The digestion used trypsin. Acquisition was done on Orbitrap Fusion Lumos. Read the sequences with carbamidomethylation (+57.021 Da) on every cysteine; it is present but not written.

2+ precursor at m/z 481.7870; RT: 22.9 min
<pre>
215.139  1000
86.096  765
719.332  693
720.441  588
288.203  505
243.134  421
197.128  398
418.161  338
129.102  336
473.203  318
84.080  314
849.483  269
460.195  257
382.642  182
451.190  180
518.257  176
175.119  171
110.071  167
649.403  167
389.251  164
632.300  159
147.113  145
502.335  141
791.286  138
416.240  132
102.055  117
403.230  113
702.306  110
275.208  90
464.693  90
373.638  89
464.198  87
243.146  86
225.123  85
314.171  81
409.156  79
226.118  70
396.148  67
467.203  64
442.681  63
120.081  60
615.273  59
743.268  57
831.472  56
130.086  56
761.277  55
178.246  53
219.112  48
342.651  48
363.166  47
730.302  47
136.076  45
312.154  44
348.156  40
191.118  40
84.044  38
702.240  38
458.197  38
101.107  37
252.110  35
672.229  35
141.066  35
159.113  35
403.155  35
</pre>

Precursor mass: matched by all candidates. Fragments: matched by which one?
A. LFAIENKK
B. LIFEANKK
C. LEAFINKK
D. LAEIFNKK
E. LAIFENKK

Option C, LEAFINKK.

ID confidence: high
Peak assignments: 215.139 a2; 86.096 imm. L/I; 720.441 y6; 243.134 b2; 129.102 y1-H2O; 84.080 imm. K-NH3; 849.483 y7; 649.403 y5; 389.251 y3; 147.113 y1; 502.335 y4; 416.240 y7-H2O++; 102.055 imm. E; 275.208 y2; 243.146 int. NK; 225.123 b2-H2O; 314.171 b3; 120.081 imm. F; 831.472 y7-H2O; 130.086 y1-NH3; 219.112 int. AF; 348.156 int. EAF; 191.118 int. AF-CO; 84.044 imm. E-H2O; 101.107 imm. K
Another precursor seems to contribute: ELSNDDLR (2+, m/z 481.23): 175.119 y1; 288.203 y2; 403.230 y3; 518.257 y4; 632.300 y5; 719.332 y6